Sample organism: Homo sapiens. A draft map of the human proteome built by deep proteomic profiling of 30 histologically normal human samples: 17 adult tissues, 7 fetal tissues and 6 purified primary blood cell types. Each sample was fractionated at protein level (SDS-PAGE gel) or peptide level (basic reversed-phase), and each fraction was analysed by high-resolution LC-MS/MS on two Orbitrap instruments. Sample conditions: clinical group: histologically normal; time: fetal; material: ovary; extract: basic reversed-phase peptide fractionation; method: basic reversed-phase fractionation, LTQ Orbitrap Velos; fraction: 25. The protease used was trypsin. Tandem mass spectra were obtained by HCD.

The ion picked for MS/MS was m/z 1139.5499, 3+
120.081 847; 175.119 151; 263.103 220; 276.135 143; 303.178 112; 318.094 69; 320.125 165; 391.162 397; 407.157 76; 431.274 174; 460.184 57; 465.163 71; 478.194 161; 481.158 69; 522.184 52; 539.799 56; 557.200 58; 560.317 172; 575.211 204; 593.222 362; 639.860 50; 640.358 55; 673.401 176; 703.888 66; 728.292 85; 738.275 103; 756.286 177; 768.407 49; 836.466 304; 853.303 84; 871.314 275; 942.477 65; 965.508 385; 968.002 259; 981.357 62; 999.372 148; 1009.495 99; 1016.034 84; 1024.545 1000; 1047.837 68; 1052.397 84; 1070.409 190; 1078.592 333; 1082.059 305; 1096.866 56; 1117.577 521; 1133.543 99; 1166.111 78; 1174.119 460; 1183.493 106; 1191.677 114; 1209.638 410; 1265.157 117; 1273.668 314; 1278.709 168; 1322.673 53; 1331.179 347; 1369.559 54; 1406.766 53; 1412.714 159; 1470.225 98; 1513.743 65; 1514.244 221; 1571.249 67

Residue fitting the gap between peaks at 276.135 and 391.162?
Spacing 115.027 -> aspartate (D), residue mass 115.027.

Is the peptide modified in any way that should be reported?
Negative.

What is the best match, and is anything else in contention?
AGFDSDYDQALADIRENEQSLLEYLEKQR (confidence 0.99)

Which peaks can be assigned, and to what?
120.081 -> Imm-F; 175.119 -> y1; 263.103 -> internal FD; 276.135 -> b3; 303.178 -> y2; 318.094 -> internal DSD; 320.125 -> internal GFD; 391.162 -> b4; 407.157 -> internal YDQ; 431.274 -> y3; 460.184 -> b5-H2O; 465.163 -> internal FDSD; 478.194 -> b5; 481.158 -> internal DSDY; 522.184 -> internal DYDQ; 539.799 -> y8++; 560.317 -> y4; 575.211 -> b6-H2O; 593.222 -> b6; 639.860 -> y10++; 640.358 -> y10++ 13C; 673.401 -> y5; 703.888 -> y11++; 728.292 -> a7; 738.275 -> b7-H2O; 756.286 -> b7; 768.407 -> y12++; 836.466 -> y6; 853.303 -> b8-H2O; 871.314 -> b8; 965.508 -> y7; 968.002 -> y15++; 981.357 -> b9-H2O; 999.372 -> b9; 1016.034 -> y16-NH3++; 1024.545 -> y16++; 1047.837 -> y26+++; 1052.397 -> b10-H2O; 1070.409 -> b10; 1078.592 -> y8; 1082.059 -> y17++; 1096.866 -> y27+++; 1117.577 -> y18++; 1133.543 -> parent-H2O+++; 1174.119 -> y19++; 1183.493 -> b11; 1191.677 -> y9; 1209.638 -> y20++; 1265.157 -> y21-NH3++; 1273.668 -> y21++; 1278.709 -> y10; 1322.673 -> y22-NH3++; 1331.179 -> y22++; 1369.559 -> b13; 1406.766 -> y11; 1412.714 -> y23++; 1470.225 -> y24++; 1513.743 -> y25++; 1514.244 -> y25++ 13C; 1571.249 -> y26++